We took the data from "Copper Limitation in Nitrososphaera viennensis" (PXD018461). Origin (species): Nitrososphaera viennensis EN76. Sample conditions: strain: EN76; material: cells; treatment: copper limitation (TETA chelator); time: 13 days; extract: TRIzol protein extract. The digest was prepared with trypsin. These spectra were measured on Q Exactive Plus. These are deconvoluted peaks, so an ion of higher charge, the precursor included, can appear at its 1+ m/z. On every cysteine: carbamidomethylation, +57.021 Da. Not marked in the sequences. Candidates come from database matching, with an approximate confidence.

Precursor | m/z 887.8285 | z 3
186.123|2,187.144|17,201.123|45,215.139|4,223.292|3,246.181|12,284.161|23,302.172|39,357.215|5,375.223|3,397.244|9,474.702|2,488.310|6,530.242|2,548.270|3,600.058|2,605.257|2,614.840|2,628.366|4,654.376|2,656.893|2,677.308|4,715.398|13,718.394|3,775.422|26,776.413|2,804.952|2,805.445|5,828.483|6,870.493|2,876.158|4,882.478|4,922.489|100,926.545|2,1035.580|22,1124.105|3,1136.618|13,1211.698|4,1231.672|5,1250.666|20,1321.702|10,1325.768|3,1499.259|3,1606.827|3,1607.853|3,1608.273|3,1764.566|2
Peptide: TVTIGKDIKVGDLANTIFGTEIEVK
Reliability: 0.99
Mods: none | Formula: C119H201N29O39 | Error: +0.0 ppm | Cleavages seen: 16 of 24 | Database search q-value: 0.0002 | Organism: Nitrososphaera viennensis | Measured neutral mass: 2660.464 Da
Ion assignments:
186.123|2 internal GK,187.144|17 internal TI-28,201.123|45 b2,215.139|4 internal TI,223.292|3 ?,246.181|12 y2,284.161|23 b3-18,302.172|39 b3,357.215|5 y3-18,375.223|3 y3,397.244|9 b4-18,474.702|2 ?,488.310|6 y4,530.242|2 ?,548.270|3 ?,600.058|2 ?,605.257|2 ?,614.840|2 ?,628.366|4 ?,654.376|2 ?,656.893|2 ?,677.308|4 ?,715.398|13 b7,718.394|3 y6,775.422|26 y7,776.413|2 ?,804.952|2 b16-18^2+,805.445|5 b16-17^2+,828.483|6 b8,870.493|2 b17^2+,876.158|4 ?,882.478|4 ?,922.489|100 y8,926.545|2 ?,1035.580|22 y9,1124.105|3 y21^2+,1136.618|13 y10,1211.698|4 ?,1231.672|5 ?,1250.666|20 y11,1321.702|10 y12,1325.768|3 ?,1499.259|3 ?,1606.827|3 y15,1607.853|3 ?,1608.273|3 ?,1764.566|2 ?